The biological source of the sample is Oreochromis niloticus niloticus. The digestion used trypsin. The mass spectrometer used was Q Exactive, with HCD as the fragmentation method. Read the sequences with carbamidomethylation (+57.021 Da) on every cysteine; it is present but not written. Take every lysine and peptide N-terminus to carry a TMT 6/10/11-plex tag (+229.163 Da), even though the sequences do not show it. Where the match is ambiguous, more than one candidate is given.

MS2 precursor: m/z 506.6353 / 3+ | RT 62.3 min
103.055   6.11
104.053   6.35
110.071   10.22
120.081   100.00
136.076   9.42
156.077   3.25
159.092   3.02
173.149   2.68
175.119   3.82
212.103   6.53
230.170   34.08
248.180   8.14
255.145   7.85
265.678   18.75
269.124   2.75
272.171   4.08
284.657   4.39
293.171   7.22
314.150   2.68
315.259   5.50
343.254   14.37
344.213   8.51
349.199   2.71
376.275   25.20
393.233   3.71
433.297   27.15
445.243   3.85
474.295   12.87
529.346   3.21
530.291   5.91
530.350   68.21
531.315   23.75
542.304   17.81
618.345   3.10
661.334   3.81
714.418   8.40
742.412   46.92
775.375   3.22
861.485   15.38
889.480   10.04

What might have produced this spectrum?
IMGPNFVPGK
How sure: 99%

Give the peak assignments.
376.275: y1 +K, 433.297: y2 +G, 530.350: y3 +P, 265.678: y3^2+, 343.254: b1 +I, 474.295: b2 +M, 531.315: b3 +G, 742.412: b5 +PN, 889.480: b6 +F, 315.259: a1, 714.418: a5, 861.485: a6, 212.103: int(PN), 269.124: int(GPN), 104.053: imm M, 120.081: imm F, 230.170: tag ion

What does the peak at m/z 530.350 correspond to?
That peak, m/z 530.350, is y3: the last 3 residues (PGK), charge 1+.

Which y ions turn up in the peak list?
y1, y2 and y3.

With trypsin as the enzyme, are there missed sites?
No.